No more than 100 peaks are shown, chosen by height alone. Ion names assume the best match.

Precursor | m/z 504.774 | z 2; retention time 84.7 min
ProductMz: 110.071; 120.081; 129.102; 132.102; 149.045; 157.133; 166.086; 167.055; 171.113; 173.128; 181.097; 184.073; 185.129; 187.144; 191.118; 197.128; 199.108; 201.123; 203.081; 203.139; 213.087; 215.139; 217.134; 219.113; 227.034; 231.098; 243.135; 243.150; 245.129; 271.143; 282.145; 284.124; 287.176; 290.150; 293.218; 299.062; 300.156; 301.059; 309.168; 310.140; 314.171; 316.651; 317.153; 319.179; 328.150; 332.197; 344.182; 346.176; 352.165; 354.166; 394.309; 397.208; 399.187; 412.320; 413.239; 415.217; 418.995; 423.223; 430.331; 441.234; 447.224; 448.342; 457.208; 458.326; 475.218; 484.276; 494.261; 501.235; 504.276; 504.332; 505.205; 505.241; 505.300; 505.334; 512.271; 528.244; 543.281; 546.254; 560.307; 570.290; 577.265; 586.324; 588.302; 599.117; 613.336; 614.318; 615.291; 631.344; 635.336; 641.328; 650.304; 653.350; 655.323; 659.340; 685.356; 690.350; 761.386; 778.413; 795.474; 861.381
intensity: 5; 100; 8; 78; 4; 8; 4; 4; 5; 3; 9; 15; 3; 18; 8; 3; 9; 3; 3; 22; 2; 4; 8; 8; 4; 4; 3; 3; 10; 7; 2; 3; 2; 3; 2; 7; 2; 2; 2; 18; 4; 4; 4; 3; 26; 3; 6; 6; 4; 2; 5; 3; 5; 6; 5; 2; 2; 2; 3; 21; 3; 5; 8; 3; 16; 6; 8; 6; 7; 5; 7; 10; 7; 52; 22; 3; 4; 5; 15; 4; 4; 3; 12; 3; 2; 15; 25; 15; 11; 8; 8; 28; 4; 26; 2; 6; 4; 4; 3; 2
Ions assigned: 120.081 (Imm-F), 132.102 (y1), 659.340 (b6), 328.150 (int PTE), 203.139 (y2), 512.271 (int PTELA), 441.234 (int PTEL), 310.140 (int PTE-H2O), 475.218 (b4), 560.307 (a5), 631.344 (a6), 588.302 (b5), 245.129 (b2), 217.134 (a2), 457.208 (b4-H2O), 641.328 (b6-H2O), 344.182 (int TEL), 346.176 (b3), 570.290 (b5-H2O), 314.171 (int ELA), 332.197 (y3-H2O), 447.224 (a4), 185.129 (y2-H2O), 290.150 (int AFA), 415.217 (int TELA)
Candidates:
1. FPTELAFAL (prob. 0.99)
PTMs: none; Elemental formula: C50H73N9O13; Share of listed intensity explained: 49%; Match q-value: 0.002; Source protein: Collagen alpha-3(VI) chain (COL6A3, P12111); Position in protein: 2399-2407; Precursor neutral mass: 1007.533 Da; Residues whose order the peaks leave open: F1-P2

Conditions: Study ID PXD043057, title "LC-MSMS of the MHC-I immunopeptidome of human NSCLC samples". The sample originates from Homo sapiens. Sample conditions: material: lung tumor tissue; clinical group: non-small cell lung carcinoma; extract: MHC class I immunoprecipitation (W6/32), eluted peptides. Enzyme: none (no digestion step). Mass spectrometer: orbitrap.